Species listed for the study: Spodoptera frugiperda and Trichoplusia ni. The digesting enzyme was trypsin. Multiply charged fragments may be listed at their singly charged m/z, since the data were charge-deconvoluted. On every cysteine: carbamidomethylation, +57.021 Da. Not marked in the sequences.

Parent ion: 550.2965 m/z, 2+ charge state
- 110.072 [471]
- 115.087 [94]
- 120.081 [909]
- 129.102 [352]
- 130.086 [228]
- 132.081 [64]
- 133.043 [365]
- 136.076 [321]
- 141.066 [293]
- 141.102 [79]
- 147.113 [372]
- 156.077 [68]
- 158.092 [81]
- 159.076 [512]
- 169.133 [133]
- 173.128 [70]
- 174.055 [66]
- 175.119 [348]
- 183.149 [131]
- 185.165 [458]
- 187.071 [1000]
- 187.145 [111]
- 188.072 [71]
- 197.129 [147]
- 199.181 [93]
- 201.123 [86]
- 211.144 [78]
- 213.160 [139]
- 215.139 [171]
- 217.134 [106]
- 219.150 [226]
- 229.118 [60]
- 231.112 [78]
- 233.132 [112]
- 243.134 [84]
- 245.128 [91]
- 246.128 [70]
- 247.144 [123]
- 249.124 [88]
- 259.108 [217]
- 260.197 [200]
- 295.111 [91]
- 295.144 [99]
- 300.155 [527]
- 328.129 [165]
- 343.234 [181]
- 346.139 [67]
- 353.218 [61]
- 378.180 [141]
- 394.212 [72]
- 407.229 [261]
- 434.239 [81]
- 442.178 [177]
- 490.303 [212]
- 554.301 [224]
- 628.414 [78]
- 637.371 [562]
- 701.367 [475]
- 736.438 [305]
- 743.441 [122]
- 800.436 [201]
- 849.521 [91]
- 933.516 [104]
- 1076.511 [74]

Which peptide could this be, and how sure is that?
GELVFFM[Oxidation]LK (confidence 0.99)

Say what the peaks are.
147.11 -> y1; 260.20 -> y2; 407.23 -> y3; 554.30 -> y4; 701.37 -> y5; 800.44 -> y6; 187.07 -> b2; 300.16 -> b3; 129.10 -> y1-H2O; 130.09 -> y1-NH3; 343.23 -> y3-CH4SO; 490.30 -> y4-CH4SO; 637.37 -> y5-CH4SO; 736.44 -> y6-CH4SO; 849.52 -> y7-CH4SO; 159.08 -> a2; 394.21 -> VFF internal; 442.18 -> FFM[Oxidation] internal; 120.08 -> imm F